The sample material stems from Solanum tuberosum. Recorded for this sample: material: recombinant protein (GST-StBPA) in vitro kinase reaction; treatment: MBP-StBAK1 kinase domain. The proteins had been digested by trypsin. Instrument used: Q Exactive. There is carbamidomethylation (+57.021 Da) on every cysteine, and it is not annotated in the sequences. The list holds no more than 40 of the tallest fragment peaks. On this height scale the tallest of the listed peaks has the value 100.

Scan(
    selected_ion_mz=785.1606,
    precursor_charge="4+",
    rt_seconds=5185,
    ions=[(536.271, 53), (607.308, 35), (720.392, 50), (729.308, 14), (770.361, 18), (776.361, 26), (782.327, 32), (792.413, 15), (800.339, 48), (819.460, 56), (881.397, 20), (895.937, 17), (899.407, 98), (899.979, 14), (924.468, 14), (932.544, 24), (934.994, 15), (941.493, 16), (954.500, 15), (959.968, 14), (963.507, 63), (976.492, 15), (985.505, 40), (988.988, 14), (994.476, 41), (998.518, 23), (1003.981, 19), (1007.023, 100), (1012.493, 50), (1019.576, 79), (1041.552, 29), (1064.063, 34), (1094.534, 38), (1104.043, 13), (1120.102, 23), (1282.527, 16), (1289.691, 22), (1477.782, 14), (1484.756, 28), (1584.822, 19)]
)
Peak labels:
- y4, 536.271
- y5, 607.308
- y6, 720.392
- y7, 819.460
- y8, 932.544
- y9, 1019.576
- y13, 1484.756
- y14^2, 792.413
- y17^2, 934.994
- y18^2, 963.507
- y19^2, 1007.023
- y21^2, 1120.102
- b7, 729.308
- b8, 800.339
- b9, 899.407
- b10, 1012.493
- y18-H2O^2, 954.500
- y19-NH3^2, 998.518
- b8-H2O, 782.327
- b9-H2O, 881.397
- b10-H2O, 994.476
Interpretation: DPQSAETAVLLSGATIVDQSISIVLAPEYK and a sodium ion in place of a proton (+21.982 Da), position not fixed by the fragments
ID confidence: 90%
Neutral mass: 3136.613 Da